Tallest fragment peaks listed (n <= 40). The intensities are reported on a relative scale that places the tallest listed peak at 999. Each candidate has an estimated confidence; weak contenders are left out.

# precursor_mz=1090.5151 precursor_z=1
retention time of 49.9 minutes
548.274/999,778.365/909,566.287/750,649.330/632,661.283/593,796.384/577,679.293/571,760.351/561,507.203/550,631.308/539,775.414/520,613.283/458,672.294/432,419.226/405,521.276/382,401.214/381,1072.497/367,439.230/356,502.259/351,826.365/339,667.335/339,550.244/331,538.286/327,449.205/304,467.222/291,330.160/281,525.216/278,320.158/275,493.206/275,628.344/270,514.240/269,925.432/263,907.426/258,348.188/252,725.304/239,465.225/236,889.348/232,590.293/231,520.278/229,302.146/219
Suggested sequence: VFTAFTEEF (90%)
PTMs: none; Theoretical neutral mass: 1089.5019 Da; Precursor error: +5.5 ppm; Matched intensity: 56%; Cleavages seen: 6 of 8; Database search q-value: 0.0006; Observed mass: 1089.508 Da; Residues whose order the peaks leave open: V1-T3
Assigned peaks: y4+ = 525.216; y5+ = 672.294; b3+ = 348.188; b4+ = 419.226; b5+ = 566.287; b6+ = 667.335; b7+ = 796.384; b8+ = 925.432; y4-H2O+ = 507.203; y6-H2O+ = 725.304; y7-H2O+ = 826.365; b4-H2O+ = 401.214; b5-H2O+ = 548.274; b6-H2O+ = 649.330; b7-H2O+ = 778.365; b8-H2O+ = 907.426; precursor-H2O+ = 1072.497; int(FTA-H2O) = 302.146; int(FTA) = 320.158; int(AFTE) = 449.205; int(FTAF) = 467.222

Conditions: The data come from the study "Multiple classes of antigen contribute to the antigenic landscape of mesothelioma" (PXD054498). Taxonomy: Homo sapiens. Experimental condition: material: pleural effusion cells; clinical group: epithelioid malignant pleural mesothelioma; extract: HLA class I peptides (W6/32 immunoprecipitation). No digest: the peptides were measured without adding a protease. Acquisition instrument: Bruker Daltonics timsTOF series.